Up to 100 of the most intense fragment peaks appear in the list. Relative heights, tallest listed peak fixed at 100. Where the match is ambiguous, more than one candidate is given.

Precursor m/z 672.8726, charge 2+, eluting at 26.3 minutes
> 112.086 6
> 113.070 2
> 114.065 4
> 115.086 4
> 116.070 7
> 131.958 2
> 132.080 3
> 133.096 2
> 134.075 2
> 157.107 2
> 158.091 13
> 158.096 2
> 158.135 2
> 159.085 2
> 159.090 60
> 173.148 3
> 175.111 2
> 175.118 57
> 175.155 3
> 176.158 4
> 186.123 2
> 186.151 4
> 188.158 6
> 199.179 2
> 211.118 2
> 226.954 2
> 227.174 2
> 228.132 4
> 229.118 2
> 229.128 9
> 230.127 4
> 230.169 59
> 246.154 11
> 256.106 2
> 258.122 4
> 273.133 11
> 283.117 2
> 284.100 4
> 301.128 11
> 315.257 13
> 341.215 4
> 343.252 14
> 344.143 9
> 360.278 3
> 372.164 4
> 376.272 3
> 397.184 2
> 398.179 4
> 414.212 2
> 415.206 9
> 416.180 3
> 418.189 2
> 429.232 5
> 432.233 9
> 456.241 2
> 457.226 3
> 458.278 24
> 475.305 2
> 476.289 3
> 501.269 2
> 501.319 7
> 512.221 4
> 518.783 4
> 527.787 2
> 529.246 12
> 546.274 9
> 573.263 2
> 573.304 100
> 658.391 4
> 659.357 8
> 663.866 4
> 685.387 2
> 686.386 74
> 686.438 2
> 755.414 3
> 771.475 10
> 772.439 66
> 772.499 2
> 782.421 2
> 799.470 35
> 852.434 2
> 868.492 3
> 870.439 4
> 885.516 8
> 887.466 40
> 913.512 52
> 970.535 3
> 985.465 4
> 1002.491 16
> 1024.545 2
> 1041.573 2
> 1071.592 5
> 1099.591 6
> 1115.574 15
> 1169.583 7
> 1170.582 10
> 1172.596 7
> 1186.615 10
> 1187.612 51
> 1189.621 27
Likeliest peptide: [TMT6plex]-LDDLINWAR 99%
PTMs: a TMT 6/10/11-plex tag on the N-terminus; Molecular formula: C58[13C]4H98N15[15N]O17; Theoretical neutral mass: 1343.7400 Da; Mass error: -7.0 ppm; Matched intensity: 76%; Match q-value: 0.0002; Order taken from the database: none
Peak annotations: 573.304 (b3) | 686.386 (b4) | 772.439 (y6) | 159.090 (immonium W) | 230.169 (intact tag) | 175.118 (y1) | 913.512 (b6) | 887.466 (y7) | 799.470 (b5) | 458.278 (b2) | 1002.491 (y8) | 343.252 (b1) | 158.091 (y1-NH3) | 315.257 (a1) | 529.246 (y4-NH3) | 273.133 (int(NW-CO)) | 301.128 (int(NW)) | 246.154 (y2) | 771.475 (a5) | 432.233 (y3) | 229.128 (y2-NH3) | 344.143 (int(DDL)) | 415.206 (y3-NH3) | 546.274 (y4) | 885.516 (a6) | 659.357 (y5) | 112.086 (immonium R-NH3) | 1099.591 (b7) | 1071.592 (a7) | 985.465 (y8-NH3) | 228.132 (int(IN)) | 341.215 (int(LIN)) | 870.439 (y7-NH3) | 258.122 (int(WA)) | 663.866 (p-H2O(2+)) | 372.164 (int(NWA)) | 658.391 (a4) | 230.127 (int(WA-CO)) | 755.414 (y6-NH3) | 457.226 (int(DDLI)) | 227.174 (int(LI)) | 157.107 (y1-H2O) | 199.179 (int(LI-CO)) | 414.212 (int(INW)) | 229.118 (int(DL)) | 456.241 (int(DLIN))

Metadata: The sample was digested using trypsin. The peptide ions were fragmented by HCD.